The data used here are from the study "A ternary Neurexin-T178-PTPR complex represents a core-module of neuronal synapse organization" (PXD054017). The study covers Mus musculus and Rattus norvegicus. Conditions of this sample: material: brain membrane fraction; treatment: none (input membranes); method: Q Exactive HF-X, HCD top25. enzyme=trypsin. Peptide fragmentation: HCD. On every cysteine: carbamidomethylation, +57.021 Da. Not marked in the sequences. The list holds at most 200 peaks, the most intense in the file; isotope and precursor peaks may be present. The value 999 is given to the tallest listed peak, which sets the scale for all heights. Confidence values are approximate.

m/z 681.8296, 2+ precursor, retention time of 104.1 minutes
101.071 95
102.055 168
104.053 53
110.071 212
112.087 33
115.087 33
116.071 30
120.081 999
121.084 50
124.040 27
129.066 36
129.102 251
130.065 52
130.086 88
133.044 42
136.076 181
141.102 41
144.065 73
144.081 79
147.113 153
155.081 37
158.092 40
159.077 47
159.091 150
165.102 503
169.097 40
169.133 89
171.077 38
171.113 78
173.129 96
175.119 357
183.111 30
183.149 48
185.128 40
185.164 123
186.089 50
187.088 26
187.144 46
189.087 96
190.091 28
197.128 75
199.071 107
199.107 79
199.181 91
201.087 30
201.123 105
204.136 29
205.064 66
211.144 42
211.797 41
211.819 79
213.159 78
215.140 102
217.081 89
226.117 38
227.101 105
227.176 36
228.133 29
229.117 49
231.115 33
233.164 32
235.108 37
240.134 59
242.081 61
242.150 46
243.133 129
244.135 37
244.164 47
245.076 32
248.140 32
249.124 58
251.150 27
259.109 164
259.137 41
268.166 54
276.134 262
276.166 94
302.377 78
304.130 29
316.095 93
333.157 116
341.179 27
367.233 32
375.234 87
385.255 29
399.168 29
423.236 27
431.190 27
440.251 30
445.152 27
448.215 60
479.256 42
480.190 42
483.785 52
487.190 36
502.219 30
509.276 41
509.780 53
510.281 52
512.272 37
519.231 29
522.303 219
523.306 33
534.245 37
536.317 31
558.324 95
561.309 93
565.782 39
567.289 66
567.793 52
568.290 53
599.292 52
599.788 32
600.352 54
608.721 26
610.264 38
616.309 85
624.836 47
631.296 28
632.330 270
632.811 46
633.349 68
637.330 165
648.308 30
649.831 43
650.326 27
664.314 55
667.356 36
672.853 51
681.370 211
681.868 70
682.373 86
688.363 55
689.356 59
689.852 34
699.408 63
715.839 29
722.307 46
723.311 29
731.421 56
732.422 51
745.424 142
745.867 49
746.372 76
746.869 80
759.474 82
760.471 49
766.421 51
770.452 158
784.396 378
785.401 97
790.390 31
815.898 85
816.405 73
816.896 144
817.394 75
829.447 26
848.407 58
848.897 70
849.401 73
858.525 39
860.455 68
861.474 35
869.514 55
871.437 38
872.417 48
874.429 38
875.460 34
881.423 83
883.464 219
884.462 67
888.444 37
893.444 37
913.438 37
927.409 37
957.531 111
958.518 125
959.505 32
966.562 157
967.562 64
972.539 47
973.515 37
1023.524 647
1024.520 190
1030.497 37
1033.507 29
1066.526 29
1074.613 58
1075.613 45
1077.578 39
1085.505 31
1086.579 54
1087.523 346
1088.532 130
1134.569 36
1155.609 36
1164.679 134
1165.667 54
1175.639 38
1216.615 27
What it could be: {"FQGM[Oxidation]VFDFVTR": "99%"}
Chemical formula: C63H91N15O17S
Monoisotopic mass: 1361.6438 Da
Precursor error: +0.6 ppm
Share of listed intensity explained: 29%
Bond coverage: 9 of 10
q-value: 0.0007
Marked peaks:
* 175.12 = y1 +R
* 276.17 = y2 +T
* 375.23 = y3 +V
* 522.30 = y4 +F
* 637.33 = y5 +D
* 784.40 = y6 +F
* 883.46 = y7 +V
* 1030.50 = y8 +M[Oxidation]
* 276.13 = b2 +FQ
* 333.16 = b3 +G
* 480.19 = b4 +M[Oxidation]
* 158.09 = y1-NH3
* 259.14 = y2-NH3
* 1023.52 = y9-CH4SO
* 599.29 = y10-H2O++
* 259.11 = b2-NH3
* 248.14 = a2
* 649.83 = parent-CH4SO++
* 304.13 = int. GM[Oxidation]V
* 101.07 = immonium Q
* 104.05 = immonium M
* 112.09 = immonium R-NH3
* 120.08 = immonium F
* 121.08 = immonium F iso1
* 523.31 = y4 iso1
* 599.79 = y10-H2O++ iso1
* 650.33 = parent-CH4SO++ iso1
* 785.40 = y6 iso1
* 884.46 = y7 iso1
* 1024.52 = y9-CH4SO iso1
Probably co-isolated: EFNNLLALGTDR, 2+, precursor 681.85. Ions: y4 448.22, y6 632.33, y7 745.42, y9 972.54, y10 1086.58